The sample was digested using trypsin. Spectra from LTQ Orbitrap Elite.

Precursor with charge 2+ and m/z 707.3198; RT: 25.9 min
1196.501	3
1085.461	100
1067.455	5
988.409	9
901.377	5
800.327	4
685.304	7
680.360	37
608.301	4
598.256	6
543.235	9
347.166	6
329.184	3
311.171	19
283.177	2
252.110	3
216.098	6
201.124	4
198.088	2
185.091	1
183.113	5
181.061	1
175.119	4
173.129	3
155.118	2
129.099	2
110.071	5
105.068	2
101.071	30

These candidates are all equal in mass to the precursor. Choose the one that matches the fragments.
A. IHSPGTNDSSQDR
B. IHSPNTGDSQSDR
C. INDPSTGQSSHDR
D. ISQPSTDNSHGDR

It is D, ISQPSTDNSHGDR.

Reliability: 0.99
Peak assignments:
m/z 101.071: Imm-Q
m/z 110.071: Imm-H
m/z 173.129: a2
m/z 175.119: y1
m/z 183.113: b2-H2O
m/z 185.091: internal PS
m/z 198.088: internal SQ-H2O
m/z 201.124: b2
m/z 216.098: internal SQ
m/z 311.171: b3-H2O
m/z 329.184: b3
m/z 347.166: y3
m/z 543.235: y10²⁺
m/z 598.256: y11-H2O²⁺
m/z 685.304: y6
m/z 800.327: y7
m/z 901.377: y8
m/z 988.409: y9
m/z 1085.461: y10
m/z 1196.501: y11-NH3